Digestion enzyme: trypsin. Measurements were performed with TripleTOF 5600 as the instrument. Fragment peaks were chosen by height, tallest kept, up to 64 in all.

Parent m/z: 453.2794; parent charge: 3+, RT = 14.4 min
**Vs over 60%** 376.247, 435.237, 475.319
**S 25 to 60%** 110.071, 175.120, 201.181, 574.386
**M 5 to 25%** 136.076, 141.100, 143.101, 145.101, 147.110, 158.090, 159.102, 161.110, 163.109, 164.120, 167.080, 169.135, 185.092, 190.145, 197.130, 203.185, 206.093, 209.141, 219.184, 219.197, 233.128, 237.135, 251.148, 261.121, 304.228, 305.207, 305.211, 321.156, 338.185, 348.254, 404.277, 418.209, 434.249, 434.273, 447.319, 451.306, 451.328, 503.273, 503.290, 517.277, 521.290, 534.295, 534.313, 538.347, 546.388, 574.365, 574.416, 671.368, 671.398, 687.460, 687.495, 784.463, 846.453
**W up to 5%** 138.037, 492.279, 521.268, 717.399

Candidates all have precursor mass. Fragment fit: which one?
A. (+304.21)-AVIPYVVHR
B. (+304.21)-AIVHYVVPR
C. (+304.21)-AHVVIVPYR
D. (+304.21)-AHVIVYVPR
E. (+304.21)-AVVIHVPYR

E - (+304.21)-AVVIHVPYR.

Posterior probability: 0.99
Peak identities:
376.247,b1
475.319,b2
435.237,y3
110.071,imm. H
574.386,b3
175.120,y1
671.368,y5
209.141,internal HV-28
418.209,y3-17
233.128,internal PY-28
305.211,cleaved tag
237.135,internal HV
447.319,a2
534.295,y4
136.076,imm. Y
251.148,internal IH
158.090,y1-17
687.460,b4
321.156,y2-17
348.254,a1
546.388,a3
517.277,y4-17
169.135,internal VP-28
338.185,y2
261.121,internal PY
197.130,internal VP